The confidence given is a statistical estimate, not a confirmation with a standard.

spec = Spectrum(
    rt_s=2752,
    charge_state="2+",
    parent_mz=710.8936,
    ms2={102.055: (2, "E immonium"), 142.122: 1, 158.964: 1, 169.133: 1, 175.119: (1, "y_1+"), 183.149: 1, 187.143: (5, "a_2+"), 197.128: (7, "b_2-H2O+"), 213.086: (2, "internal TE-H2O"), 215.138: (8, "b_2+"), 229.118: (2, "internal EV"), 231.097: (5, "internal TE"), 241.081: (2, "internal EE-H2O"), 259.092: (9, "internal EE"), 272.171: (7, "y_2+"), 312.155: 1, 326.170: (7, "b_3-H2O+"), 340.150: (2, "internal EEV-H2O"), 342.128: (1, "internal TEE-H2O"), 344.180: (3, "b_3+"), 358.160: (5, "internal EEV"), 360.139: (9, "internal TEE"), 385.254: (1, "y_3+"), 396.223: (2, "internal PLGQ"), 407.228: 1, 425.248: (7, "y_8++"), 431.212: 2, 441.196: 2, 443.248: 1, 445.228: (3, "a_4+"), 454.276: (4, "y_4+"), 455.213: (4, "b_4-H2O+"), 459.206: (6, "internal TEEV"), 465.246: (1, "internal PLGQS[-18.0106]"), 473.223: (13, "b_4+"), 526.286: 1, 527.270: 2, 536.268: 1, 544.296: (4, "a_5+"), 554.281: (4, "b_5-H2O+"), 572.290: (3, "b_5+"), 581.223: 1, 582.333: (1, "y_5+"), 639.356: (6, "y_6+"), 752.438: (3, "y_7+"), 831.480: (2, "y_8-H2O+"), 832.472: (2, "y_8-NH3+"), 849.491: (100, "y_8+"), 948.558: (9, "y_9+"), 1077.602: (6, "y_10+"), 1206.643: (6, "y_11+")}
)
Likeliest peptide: LTEEVPLGQS[-18.0106]IPR
Estimated confidence: good, 90%
Competing matches: none close
Theoretical neutral mass: 1419.7722 Da
Mass error: +0.3 ppm
Matched intensity: 94%
Bond coverage: 11 of 12
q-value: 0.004
Protein match: E3 ubiquitin-protein ligase RNF31 (RNF31, Q96EP0)
Neutral mass: 1419.773 Da
Order not shown by the fragments: L1-T2

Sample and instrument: Organism(s): Homo sapiens. The sample: strain: HEK293T; material: cells; extract: GST-linear TUBE pulldown, in-gel tryptic digest. Cleaved with trypsin. MS/MS on Q Exactive, fragmentation by HCD.